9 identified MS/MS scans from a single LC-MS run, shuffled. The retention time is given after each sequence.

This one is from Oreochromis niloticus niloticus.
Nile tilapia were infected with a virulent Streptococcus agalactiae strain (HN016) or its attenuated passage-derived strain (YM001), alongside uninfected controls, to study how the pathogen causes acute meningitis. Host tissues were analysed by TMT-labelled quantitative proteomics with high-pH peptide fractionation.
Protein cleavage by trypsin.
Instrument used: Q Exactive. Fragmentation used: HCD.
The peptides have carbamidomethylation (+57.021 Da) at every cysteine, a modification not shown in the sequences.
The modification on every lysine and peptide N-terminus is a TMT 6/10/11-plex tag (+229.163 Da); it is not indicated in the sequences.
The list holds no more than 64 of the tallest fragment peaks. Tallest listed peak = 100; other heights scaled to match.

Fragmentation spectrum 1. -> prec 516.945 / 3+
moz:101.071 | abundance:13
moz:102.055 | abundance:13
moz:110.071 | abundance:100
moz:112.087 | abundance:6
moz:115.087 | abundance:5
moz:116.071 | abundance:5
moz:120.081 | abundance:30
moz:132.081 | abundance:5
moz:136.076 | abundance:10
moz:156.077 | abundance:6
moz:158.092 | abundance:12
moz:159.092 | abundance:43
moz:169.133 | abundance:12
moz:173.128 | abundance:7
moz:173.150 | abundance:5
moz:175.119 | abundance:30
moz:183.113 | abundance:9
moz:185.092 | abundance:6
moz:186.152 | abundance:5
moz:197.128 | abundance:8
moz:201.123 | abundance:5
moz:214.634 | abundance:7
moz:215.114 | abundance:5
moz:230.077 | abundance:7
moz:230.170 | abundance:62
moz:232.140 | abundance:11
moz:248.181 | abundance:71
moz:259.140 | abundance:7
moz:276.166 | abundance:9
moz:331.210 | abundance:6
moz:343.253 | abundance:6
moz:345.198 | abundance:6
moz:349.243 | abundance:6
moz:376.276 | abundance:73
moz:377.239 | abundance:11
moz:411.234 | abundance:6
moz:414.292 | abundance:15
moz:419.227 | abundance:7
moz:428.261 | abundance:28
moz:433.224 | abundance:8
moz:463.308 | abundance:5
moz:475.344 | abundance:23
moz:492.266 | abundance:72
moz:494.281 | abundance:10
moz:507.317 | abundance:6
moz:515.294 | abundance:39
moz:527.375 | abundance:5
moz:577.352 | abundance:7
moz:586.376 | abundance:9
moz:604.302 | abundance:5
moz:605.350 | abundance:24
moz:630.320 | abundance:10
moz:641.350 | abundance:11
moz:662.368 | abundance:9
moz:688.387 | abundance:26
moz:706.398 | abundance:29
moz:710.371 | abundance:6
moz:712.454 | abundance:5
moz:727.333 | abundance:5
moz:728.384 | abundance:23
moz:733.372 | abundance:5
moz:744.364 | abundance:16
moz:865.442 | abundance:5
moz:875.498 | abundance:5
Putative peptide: FDITVNDSPVGR
Reliability: almost certain
Alternatives: none in contention
Identified fragments: 112.087 imm. R-NH3 | 120.081 imm. F | 158.092 y1-NH3 | 175.119 y1 | 214.634 y4²⁺ | 215.114 y2-NH3 | 230.170 whole tag | 232.140 y2 | 331.210 y3 | 349.243 a1 | 377.239 b1 | 411.234 y4-NH3 | 428.261 y4 | 492.266 b2 | 515.294 y5 | 577.352 a3 | 605.350 b3 | 630.320 y6 | 688.387 b4-H2O | 706.398 b4 | 727.333 y7-NH3 | 744.364 y7
tR = 60.5 min

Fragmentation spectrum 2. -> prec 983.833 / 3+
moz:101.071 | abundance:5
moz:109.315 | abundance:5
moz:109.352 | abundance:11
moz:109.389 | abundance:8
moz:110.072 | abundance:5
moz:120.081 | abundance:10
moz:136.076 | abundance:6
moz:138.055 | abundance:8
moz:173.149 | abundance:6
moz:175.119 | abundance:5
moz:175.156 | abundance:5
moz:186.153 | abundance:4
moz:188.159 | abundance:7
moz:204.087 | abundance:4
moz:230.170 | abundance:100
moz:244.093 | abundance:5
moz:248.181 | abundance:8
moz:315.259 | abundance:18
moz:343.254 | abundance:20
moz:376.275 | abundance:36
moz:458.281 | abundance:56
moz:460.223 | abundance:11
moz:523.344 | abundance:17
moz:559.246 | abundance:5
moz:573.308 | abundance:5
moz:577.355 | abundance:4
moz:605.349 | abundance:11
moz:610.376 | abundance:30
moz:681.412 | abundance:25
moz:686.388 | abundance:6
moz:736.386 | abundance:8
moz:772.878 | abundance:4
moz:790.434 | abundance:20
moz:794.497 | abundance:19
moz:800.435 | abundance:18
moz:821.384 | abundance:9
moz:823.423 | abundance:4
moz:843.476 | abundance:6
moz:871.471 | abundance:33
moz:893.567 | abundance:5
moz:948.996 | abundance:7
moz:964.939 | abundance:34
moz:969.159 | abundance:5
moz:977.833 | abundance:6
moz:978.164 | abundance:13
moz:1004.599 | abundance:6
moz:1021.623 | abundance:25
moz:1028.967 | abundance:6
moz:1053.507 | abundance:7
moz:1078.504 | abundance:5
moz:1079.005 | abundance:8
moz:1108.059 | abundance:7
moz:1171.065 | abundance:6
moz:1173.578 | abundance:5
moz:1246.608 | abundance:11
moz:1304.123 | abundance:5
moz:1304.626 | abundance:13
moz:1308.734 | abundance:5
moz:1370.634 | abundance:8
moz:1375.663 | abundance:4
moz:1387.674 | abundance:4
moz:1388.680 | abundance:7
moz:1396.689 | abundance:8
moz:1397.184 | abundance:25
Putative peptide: IDFMSTETTDRDTADQVIASFK
Reliability: almost certain
Alternatives: none in contention
Identified fragments: 101.071 imm. Q | 120.081 imm. F | 230.170 whole tag | 244.093 int DQ | 315.259 a1 | 343.254 b1 | 376.275 y1 | 458.281 b2 | 523.344 y2 | 577.355 a3 | 605.349 b3 | 610.376 y3 | 681.412 y4 | 736.386 b4 | 790.434 y12²⁺ | 794.497 y5 | 821.384 b12²⁺ | 823.423 b5 | 893.567 y6 | 948.996 y15²⁺ | 964.939 b15²⁺ | 977.833 p-H2O³⁺ | 978.164 p-NH3³⁺ | 1004.599 y7-NH3 | 1021.623 y7 | 1028.967 b16²⁺ | 1053.507 b7 | 1078.504 b17²⁺ | 1079.005 b17²⁺ 13C | 1246.608 y20²⁺ | 1304.123 y21²⁺ | 1304.626 y21²⁺ 13C | 1308.734 y10 | 1370.634 b10
tR = 84.6 min

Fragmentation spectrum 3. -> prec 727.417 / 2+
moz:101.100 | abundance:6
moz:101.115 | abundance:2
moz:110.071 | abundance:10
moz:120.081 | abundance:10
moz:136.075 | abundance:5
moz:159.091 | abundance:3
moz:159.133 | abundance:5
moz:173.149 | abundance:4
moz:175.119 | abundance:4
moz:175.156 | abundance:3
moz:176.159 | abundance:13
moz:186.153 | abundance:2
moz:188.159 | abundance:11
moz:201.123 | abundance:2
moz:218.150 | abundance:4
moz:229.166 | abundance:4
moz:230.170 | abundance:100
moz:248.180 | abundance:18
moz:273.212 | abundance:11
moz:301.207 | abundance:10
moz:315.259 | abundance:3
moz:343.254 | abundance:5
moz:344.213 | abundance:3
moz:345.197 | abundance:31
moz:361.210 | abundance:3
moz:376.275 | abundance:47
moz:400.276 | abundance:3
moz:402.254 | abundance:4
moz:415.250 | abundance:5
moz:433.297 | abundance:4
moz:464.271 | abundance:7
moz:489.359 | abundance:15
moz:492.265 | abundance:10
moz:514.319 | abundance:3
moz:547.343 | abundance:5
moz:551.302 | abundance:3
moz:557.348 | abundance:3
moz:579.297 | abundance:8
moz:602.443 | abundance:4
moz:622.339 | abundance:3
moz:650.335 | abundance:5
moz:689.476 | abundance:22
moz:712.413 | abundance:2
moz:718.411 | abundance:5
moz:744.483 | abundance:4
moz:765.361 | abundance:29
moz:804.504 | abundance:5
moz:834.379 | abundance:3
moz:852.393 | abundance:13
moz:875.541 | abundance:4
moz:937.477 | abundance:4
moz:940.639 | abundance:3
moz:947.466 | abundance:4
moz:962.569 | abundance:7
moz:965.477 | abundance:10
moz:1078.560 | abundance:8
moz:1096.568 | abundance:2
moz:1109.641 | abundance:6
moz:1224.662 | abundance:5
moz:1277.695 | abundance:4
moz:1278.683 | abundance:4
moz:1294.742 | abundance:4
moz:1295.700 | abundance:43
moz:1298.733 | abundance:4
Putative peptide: DFSADSLLK
Reliability: almost certain
Alternatives: none in contention
Identified fragments: 120.081 imm. F | 201.123 int SL | 230.170 whole tag | 345.197 b1 | 376.275 y1 | 464.271 a2 | 489.359 y2 | 492.265 b2 | 551.302 a3 | 579.297 b3 | 602.443 y3 | 622.339 a4 | 650.335 b4 | 689.476 y4 | 718.411 p-H2O²⁺ | 765.361 b5 | 804.504 y5 | 834.379 b6-H2O | 852.393 b6 | 875.541 y6 | 937.477 a7 | 947.466 b7-H2O | 962.569 y7 | 965.477 b7 | 1078.560 b8 | 1109.641 y8
tR = 66.0 min

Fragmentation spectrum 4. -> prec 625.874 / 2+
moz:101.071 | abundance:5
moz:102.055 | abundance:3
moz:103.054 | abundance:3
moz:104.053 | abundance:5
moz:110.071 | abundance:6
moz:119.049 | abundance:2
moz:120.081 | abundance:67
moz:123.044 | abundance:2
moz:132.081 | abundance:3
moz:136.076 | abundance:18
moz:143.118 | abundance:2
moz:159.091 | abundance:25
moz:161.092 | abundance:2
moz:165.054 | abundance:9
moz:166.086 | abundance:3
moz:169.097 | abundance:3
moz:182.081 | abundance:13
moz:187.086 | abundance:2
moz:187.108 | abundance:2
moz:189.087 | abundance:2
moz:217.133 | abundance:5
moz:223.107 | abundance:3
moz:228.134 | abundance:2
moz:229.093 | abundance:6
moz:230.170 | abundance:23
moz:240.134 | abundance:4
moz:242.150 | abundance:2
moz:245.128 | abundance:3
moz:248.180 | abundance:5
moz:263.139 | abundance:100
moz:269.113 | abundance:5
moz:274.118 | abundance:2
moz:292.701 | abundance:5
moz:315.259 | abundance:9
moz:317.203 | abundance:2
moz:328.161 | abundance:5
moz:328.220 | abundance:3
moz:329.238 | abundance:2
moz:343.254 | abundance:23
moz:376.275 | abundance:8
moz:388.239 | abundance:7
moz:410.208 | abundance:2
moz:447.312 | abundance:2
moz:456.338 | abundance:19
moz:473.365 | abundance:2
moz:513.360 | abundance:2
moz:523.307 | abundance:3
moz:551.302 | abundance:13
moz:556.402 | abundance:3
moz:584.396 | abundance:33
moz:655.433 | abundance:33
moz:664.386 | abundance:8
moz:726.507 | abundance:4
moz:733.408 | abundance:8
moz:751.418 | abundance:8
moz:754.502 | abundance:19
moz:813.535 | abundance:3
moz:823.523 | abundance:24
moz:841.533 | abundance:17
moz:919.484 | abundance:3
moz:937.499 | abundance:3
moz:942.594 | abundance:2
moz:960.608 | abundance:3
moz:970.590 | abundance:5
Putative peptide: ILQAVSFPF
Reliability: almost certain
Alternatives: none in contention
Identified fragments: 101.071 imm. Q | 120.081 imm. F | 166.086 y1 | 169.097 int VS-H2O | 187.108 int VS | 230.170 whole tag | 242.150 int LQ | 245.128 y2-H2O | 263.139 y2 | 315.259 a1 | 343.254 b1 | 410.208 y3 | 456.338 b2 | 556.402 a3 | 584.396 b3 | 655.433 b4 | 726.507 a5 | 754.502 b5 | 813.535 a6 | 823.523 b6-H2O | 841.533 b6 | 970.590 b7-H2O
tR = 93.8 min

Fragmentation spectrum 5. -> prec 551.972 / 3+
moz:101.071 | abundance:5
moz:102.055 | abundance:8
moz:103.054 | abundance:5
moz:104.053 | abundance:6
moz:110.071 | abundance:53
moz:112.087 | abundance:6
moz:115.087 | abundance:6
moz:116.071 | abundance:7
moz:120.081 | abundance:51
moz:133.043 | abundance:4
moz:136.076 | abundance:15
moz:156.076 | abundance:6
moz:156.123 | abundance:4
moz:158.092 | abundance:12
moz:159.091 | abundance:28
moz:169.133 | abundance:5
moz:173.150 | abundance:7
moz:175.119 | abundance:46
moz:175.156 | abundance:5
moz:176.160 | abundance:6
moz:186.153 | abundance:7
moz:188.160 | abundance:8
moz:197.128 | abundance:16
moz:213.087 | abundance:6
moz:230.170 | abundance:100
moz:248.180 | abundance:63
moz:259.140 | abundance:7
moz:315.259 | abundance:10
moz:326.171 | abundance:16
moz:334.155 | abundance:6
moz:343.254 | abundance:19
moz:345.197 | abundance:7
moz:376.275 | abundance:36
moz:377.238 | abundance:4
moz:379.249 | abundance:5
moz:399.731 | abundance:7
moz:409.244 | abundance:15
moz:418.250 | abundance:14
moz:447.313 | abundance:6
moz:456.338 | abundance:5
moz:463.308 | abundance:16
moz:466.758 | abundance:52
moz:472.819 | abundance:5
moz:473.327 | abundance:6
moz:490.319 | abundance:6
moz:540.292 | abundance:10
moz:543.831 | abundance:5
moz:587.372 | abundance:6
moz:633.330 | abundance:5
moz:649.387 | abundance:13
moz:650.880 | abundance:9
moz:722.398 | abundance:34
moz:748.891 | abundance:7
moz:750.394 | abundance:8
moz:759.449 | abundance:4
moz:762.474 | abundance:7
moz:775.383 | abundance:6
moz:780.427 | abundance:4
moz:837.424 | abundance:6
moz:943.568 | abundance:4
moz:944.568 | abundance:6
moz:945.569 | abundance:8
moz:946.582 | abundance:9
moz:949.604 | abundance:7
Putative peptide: DKDN(+0.98)FWLTR
Reliability: almost certain
Alternatives: none in contention
Identified fragments: 112.087 imm. R-NH3 | 120.081 imm. F | 158.092 y1-NH3 | 159.091 imm. W | 175.119 y1 | 230.170 whole tag | 259.140 y2-NH3 | 345.197 b1 | 409.244 b3²⁺ | 466.758 b4²⁺ | 540.292 b5²⁺ | 633.330 b6²⁺ | 722.398 y5 | 837.424 y6
tR = 56.5 min

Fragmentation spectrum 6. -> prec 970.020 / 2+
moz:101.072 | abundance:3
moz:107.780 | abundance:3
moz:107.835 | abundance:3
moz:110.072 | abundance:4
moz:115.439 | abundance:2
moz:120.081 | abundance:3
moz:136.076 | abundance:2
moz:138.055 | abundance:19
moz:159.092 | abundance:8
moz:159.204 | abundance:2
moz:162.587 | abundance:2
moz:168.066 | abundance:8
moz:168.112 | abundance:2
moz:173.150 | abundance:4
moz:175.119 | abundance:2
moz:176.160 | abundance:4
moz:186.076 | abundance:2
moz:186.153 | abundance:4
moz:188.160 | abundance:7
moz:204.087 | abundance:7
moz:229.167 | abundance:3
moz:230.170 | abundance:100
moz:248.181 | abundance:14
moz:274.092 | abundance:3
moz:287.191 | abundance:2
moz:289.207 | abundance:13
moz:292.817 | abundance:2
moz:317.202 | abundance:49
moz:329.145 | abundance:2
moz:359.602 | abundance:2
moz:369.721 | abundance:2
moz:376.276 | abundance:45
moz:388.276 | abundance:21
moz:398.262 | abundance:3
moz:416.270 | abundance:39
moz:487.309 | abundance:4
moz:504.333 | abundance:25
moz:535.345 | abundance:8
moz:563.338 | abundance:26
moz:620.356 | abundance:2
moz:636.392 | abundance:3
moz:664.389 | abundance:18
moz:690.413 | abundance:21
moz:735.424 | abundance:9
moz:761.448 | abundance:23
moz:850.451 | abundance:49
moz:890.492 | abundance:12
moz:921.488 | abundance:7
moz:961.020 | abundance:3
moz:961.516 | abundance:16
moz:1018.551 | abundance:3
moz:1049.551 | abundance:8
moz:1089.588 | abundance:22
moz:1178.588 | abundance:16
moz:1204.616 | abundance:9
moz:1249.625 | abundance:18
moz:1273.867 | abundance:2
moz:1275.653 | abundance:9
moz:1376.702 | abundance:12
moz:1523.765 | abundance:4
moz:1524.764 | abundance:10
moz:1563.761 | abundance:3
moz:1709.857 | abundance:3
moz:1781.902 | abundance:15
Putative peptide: SVFTADAQEAWQK
Reliability: almost certain
Alternatives: none in contention
Identified fragments: 101.072 imm. Q | 120.081 imm. F | 159.092 imm. W | 230.170 whole tag | 289.207 a1 | 317.202 b1 | 329.145 int AQE | 376.276 y1 | 388.276 a2 | 398.262 b2-H2O | 416.270 b2 | 487.309 y2-NH3 | 504.333 y2 | 535.345 a3 | 563.338 b3 | 636.392 a4 | 664.389 b4 | 690.413 y3 | 735.424 b5 | 761.448 y4 | 850.451 b6 | 890.492 y5 | 921.488 b7 | 961.020 p-H2O²⁺ | 1018.551 y6 | 1049.551 b8 | 1089.588 y7 | 1178.588 b9 | 1204.616 y8 | 1249.625 b10 | 1275.653 y9 | 1376.702 y10 | 1523.765 y11 | 1563.761 b12
tR = 64.8 min

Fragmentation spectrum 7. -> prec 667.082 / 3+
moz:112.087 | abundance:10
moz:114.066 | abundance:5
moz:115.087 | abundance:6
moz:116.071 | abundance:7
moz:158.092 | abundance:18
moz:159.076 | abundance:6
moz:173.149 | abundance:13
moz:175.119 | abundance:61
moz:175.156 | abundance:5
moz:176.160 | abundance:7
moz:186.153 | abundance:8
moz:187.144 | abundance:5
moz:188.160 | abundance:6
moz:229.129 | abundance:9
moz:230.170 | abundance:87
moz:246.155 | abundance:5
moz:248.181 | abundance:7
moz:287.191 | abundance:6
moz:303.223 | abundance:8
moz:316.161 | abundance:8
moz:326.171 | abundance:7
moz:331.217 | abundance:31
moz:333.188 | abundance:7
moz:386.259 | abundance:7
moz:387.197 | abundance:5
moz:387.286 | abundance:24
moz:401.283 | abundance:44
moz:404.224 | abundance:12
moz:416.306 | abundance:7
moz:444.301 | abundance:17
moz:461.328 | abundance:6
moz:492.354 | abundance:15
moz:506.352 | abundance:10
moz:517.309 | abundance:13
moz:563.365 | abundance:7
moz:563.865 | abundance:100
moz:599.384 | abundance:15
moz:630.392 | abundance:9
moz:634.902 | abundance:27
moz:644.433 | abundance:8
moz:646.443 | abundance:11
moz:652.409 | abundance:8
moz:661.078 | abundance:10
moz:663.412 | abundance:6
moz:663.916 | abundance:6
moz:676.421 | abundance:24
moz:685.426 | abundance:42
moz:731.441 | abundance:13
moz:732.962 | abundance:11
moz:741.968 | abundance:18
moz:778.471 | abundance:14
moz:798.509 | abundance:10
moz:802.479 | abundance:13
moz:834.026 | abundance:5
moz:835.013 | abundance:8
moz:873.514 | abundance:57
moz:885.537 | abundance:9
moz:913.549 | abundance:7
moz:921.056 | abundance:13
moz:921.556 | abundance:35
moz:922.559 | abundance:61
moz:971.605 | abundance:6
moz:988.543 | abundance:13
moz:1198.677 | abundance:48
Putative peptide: TIKPLDAATILASAR
Reliability: almost certain
Alternatives: none in contention
Identified fragments: 112.087 imm. R-NH3 | 158.092 y1-NH3 | 159.076 int AS | 175.119 y1 | 229.129 y2-NH3 | 230.170 whole tag | 246.155 y2 | 303.223 a1 | 316.161 y3-NH3 | 326.171 int PLD | 331.217 b1 | 333.188 y3 | 387.197 y4-NH3 | 401.283 b3²⁺ | 404.224 y4 | 416.306 a2 | 444.301 b2 | 506.352 b5²⁺ | 517.309 y5 | 563.865 b6²⁺ | 599.384 b7²⁺ | 630.392 y6 | 634.902 b8²⁺ | 661.078 p-H2O³⁺ | 676.421 b9-H2O²⁺ | 685.426 b9²⁺ | 731.441 y7 | 732.962 b10-H2O²⁺ | 741.968 b10²⁺ | 778.471 y13²⁺ | 798.509 b11²⁺ | 802.479 y8 | 834.026 b12²⁺ | 835.013 y14²⁺ | 873.514 y9 | 988.543 y10 | 1198.677 y12
tR = 69.9 min

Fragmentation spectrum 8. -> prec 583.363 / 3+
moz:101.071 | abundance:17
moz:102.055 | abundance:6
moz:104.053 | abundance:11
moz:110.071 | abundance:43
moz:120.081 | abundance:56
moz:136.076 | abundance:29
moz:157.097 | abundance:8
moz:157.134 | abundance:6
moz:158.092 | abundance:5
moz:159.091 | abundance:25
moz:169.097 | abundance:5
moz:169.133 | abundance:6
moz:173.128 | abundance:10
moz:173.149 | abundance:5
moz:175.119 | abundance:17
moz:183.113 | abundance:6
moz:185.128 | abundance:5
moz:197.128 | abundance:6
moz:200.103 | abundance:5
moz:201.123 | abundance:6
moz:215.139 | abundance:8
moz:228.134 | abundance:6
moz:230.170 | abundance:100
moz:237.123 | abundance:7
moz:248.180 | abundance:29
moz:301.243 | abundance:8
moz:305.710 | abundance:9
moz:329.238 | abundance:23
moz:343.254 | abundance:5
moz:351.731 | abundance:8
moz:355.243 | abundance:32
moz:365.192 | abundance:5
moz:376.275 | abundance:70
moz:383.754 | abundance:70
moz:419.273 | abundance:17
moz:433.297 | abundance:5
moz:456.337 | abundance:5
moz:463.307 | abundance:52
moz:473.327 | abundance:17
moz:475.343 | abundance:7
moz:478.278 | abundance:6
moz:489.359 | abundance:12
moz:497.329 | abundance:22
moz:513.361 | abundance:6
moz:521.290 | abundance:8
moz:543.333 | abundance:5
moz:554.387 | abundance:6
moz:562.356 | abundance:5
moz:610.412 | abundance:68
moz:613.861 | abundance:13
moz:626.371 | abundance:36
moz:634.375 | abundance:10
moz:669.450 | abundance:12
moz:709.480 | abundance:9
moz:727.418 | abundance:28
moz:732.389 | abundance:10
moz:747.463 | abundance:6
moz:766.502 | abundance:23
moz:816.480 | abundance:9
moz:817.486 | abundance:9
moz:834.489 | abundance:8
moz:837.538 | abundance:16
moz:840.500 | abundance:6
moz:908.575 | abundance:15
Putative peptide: VPALVGAALTYSK
Reliability: almost certain
Alternatives: none in contention
Identified fragments: 136.076 imm. Y | 200.103 int GAA | 228.134 int VGA | 230.170 whole tag | 301.243 a1 | 329.238 b1 | 376.275 y1 | 463.307 y2 | 497.329 b3 | 610.412 b4 | 626.371 y3 | 709.480 b5 | 727.418 y4 | 766.502 b6 | 837.538 b7 | 840.500 y5 | 908.575 b8
tR = 82.0 min

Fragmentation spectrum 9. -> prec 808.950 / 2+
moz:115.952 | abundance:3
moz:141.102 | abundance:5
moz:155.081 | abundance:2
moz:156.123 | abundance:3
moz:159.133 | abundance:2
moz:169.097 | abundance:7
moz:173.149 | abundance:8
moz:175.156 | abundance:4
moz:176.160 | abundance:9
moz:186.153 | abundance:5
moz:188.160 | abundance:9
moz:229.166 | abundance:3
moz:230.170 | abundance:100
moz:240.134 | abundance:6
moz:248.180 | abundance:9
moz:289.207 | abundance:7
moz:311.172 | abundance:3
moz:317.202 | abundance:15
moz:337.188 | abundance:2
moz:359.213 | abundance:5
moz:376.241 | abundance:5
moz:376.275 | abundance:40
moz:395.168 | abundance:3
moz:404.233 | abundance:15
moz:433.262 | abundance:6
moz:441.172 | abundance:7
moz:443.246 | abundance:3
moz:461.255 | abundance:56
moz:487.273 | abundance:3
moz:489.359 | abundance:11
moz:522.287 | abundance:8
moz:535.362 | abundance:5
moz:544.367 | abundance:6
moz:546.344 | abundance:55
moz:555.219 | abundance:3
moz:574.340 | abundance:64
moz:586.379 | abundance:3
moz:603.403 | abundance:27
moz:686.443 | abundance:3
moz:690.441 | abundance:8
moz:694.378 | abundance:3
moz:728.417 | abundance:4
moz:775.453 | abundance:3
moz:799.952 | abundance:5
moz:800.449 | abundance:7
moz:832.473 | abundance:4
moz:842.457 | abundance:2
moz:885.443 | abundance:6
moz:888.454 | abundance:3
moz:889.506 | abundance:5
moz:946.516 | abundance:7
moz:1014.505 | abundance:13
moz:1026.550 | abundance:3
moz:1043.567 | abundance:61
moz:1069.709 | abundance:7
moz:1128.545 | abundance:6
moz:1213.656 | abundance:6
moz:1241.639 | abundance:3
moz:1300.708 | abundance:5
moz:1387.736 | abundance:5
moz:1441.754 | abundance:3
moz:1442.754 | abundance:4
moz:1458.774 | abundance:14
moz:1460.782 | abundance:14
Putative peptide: SSGLPGGGGDNLK
Reliability: almost certain
Alternatives: none in contention
Identified fragments: 155.081 int PG | 230.170 whole tag | 289.207 a1 | 317.202 b1 | 376.241 a2 | 376.275 y1 | 404.233 b2 | 433.262 a3 | 441.172 int PGGGGD | 443.246 b3-H2O | 461.255 b3 | 489.359 y2 | 522.287 y9²⁺ | 546.344 a4 | 574.340 b4 | 586.379 y3-NH3 | 603.403 y3 | 728.417 b6 | 775.453 y5 | 799.952 p-H2O²⁺ | 800.449 p-H2O²⁺ 13C | 832.473 y6 | 842.457 b8 | 946.516 y8 | 1014.505 b10 | 1026.550 y9-NH3 | 1043.567 y9 | 1128.545 b11 | 1241.639 b12 | 1300.708 y12
tR = 42.0 min